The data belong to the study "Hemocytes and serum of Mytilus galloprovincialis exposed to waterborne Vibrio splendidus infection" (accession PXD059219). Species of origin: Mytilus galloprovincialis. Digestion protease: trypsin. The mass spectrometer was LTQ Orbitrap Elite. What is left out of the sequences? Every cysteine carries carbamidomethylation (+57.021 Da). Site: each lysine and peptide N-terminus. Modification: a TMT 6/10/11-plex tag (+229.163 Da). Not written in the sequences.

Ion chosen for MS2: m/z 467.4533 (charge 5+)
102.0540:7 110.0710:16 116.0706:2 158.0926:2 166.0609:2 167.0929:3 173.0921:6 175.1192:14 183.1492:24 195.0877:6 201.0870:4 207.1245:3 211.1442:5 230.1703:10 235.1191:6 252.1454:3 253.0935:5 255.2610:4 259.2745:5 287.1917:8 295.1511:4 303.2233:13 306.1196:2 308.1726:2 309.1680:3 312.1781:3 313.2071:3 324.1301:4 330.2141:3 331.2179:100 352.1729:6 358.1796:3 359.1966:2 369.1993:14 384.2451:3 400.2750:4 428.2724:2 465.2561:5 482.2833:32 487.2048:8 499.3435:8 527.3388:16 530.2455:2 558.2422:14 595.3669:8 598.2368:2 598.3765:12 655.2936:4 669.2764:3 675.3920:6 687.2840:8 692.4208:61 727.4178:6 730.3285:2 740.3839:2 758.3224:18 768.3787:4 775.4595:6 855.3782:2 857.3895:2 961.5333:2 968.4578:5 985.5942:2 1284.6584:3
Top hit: TPVAEPHHDAPLM[Oxidation]PIIGHR - 70%; TPVAEPHHDAP[Oxidation]LMPIIGHR - 25%
Protein: C1q domain-containing protein (MGAL_10B068460, A0A8B6BRR3); Protein positions: 24-42; Organism: Mytilus galloprovincialis
What each peak is under the best match:
| m/z | ion |
|---|---|
| 175.1192 | y1 |
| 312.1781 | y2 |
| 369.1993 | y3 |
| 482.2833 | y4 |
| 595.3669 | y5 |
| 692.4208 | y6 |
| 331.2179 | b1 |
| 428.2724 | b2 |
| 527.3388 | b3 |
| 598.3765 | b4 |
| 727.4178 | b5 |
| 961.5333 | b7 |
| 1284.6584 | b10 |
| 158.0926 | y1-17 |
| 295.1511 | y2-17 |
| 352.1729 | y3-17 |
| 465.2561 | y4-17 |
| 675.3920 | y6-17 |
| 775.4595 | y7-64 |
| 985.5942 | y9-64 |
| 303.2233 | a1 |
| 400.2750 | a2 |
| 499.3435 | a3 |
| 167.0929 | internal GH-28 |
| 173.0921 | internal AE-28 |
| 183.1492 | internal PL-28 |
| 195.0877 | internal GH |
| 201.0870 | internal AE |
| 207.1245 | internal PH-28 |
| 211.1442 | internal PL |
| 235.1191 | internal PH |
| 253.0935 | internal HD |
| 308.1726 | internal IGH |
| 324.1301 | internal HDA |
| 358.1796 | internal PLM[Oxidation] |
| 487.2048 | internal PHHD |
| 558.2422 | internal PHHDA |
| 655.2936 | internal PHHDAP |
| 102.0540 | imm(E) |
| 110.0710 | imm(H) |
| 230.1703 | tag ion |